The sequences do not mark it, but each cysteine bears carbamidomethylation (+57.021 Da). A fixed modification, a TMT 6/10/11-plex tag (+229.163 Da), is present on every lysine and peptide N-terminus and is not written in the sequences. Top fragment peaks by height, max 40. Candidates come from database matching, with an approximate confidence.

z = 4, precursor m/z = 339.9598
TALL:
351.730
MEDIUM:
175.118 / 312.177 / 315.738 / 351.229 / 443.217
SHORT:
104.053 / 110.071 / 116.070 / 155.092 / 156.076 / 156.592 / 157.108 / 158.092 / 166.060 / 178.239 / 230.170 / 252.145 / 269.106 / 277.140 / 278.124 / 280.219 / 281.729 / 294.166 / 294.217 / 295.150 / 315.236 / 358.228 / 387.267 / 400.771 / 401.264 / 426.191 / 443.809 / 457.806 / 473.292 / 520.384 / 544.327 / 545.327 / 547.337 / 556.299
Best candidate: KDVLMHR (99%)
Mods: only the fixed ones; Formula: C54[13C]8H107N15[15N]2O14S; Monoisotopic mass: 1355.8113 Da; Mass error: -0.9 ppm; Share of listed intensity explained: 73%; Backbone bonds with an ion: 6 of 6; Organism: Felis catus; Stretches of unproven order: none
Matched peaks:
- y1, 175.118
- y2, 312.177
- y2(2+), 156.592
- y3, 443.217
- y4, 556.299
- b1(2+), 294.217
- b2(2+), 351.730
- b3(2+), 401.264
- b4(2+), 457.806
- y1-H2O, 157.108
- y1-NH3, 158.092
- y2-H2O, 294.166
- y2-NH3, 295.150
- y3-NH3, 426.191
- internal MH, 269.106
- imm. M, 104.053
- imm. H, 110.071
- tag ion, 230.170

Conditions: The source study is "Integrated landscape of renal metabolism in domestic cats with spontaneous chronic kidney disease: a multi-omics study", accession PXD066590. The analysed material came from Felis catus. Recorded for this sample: material: kidney cortex. Enzyme: trypsin. Instrument | Orbitrap Fusion Lumos.